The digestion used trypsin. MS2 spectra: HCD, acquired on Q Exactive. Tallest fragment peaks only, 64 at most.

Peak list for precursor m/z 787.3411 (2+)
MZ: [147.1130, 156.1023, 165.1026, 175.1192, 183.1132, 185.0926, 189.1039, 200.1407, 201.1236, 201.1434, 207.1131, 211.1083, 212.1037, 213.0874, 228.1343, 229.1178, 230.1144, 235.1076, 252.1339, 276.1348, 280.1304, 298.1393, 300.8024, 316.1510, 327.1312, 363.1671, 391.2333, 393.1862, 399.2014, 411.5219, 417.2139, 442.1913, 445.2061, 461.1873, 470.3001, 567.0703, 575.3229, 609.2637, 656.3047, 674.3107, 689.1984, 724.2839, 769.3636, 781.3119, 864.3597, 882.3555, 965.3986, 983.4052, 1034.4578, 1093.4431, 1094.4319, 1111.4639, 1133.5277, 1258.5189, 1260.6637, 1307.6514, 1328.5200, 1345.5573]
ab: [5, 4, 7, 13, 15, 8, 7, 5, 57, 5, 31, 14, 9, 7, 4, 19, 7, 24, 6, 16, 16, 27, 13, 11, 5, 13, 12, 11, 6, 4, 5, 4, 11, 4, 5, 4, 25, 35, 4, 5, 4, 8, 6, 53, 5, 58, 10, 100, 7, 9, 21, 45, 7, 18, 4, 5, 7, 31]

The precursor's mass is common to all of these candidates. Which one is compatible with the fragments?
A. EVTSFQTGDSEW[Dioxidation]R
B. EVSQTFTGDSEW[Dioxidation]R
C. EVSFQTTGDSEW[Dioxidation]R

C, i.e. EVSFQTTGDSEW[Dioxidation]R.

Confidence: 90%
Annotated peaks: y1 at 175.12, a2 at 201.12, SF-CO internal at 207.11, b2-H2O at 211.11, QT-H2O internal at 212.10, b2 at 229.12, QT internal at 230.11, SF internal at 235.11, FQ internal at 276.13, b3-H2O at 298.14, b3 at 316.15, SFQ internal at 363.17, y2 at 393.19, b4-H2O at 445.21, y4 at 609.26, b6-H2O at 674.31, y5 at 724.28, y6 at 781.31, y7-H2O at 864.36, y7 at 882.36, y8-H2O at 965.40, y8 at 983.41, b10-H2O at 1034.46, y9-H2O at 1093.44, y9-NH3 at 1094.43, y9 at 1111.46, y10 at 1258.52, y11-NH3 at 1328.52, y11 at 1345.56